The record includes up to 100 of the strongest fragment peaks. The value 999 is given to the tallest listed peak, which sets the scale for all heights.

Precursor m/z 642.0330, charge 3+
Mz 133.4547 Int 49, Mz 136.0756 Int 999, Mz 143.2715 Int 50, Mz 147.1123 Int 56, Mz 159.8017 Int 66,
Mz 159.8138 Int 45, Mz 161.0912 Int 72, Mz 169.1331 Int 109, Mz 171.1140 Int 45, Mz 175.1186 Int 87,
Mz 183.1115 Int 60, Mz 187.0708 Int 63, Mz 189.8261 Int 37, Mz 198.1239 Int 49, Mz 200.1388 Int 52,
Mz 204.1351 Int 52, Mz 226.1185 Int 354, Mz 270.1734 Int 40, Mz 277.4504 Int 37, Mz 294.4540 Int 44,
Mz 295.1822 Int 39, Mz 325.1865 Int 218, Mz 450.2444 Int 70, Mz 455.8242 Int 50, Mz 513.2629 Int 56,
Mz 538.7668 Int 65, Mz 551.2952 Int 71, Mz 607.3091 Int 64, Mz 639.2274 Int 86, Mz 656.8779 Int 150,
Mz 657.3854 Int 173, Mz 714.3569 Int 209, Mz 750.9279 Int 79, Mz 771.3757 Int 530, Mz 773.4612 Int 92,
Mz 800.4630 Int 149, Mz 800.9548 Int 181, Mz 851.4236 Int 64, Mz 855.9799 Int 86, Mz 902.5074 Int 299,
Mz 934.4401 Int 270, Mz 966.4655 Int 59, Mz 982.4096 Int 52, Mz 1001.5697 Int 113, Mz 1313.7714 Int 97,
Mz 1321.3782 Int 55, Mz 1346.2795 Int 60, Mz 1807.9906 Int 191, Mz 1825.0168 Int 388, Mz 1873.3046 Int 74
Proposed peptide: VPQVSTPTLVEVSRNLGK [99%]
Chemical formula: C84H146N24O27; Calculated mass: 1923.0789 Da; Precursor error: -0.9 ppm; Intensity explained: 34%; Protein's organism: Homo sapiens; Measured neutral mass: 1923.077 Da
Identified fragments:
147.1123 y1
204.1351 y2
773.4612 y7
902.5074 y8
1001.5697 y9
656.8779 y12++
750.9279 y14++
800.4630 y15++
1825.0168 y17
325.1865 b3
855.9799 y16-NH3++
1807.9906 y17-NH3
169.1331 a2
513.2629 PQVST internal
657.3854 y12++ isotope

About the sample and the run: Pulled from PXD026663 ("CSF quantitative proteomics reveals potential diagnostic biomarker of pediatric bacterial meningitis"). Sample organism: Homo sapiens. Conditions of this sample: material: cerebrospinal fluid. Peptides were generated by digestion with trypsin. Measurements were performed with Q Exactive as the instrument. Fragments with a clear isotope pattern were recalculated as singly charged ions.